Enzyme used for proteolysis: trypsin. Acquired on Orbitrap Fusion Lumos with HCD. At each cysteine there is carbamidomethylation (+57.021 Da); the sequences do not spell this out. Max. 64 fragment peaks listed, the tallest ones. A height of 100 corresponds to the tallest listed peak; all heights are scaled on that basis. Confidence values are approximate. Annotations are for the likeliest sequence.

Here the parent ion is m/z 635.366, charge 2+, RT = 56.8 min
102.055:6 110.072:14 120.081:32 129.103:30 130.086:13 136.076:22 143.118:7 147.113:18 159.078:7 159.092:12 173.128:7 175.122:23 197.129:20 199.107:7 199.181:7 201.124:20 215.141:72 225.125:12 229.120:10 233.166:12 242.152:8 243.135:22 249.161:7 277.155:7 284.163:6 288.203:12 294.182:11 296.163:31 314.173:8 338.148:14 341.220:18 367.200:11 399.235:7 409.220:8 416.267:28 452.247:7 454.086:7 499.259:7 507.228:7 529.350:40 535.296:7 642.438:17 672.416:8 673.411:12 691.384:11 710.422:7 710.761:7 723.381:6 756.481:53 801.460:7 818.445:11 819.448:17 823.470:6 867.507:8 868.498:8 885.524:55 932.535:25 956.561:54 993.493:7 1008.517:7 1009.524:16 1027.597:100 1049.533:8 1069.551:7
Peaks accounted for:
175.122: y1 +R
288.203: y2 +L
416.267: y3 +Q
529.350: y4 +I
642.438: y5 +L
756.481: y6 +N
885.524: y7 +E
956.561: y8 +A
1027.597: y9 +A
243.135: b2 +EI
314.173: b3 +A
399.235: y3-NH3
867.507: y7-H2O
868.498: y7-NH3
225.125: b2-H2O
296.163: b3-H2O
367.200: b4-H2O
723.381: b7-H2O
102.055: a1
215.141: a2
242.152: internal IQ
341.220: internal NLI
Plausible peptides: {"EIAAENLIQLR": 0.99}
Modified residues: none
Calculated mass: 1268.7089 Da
Explained intensity: 55%
Cleavages seen: 9 of 10
Precursor neutral mass: 1268.717 Da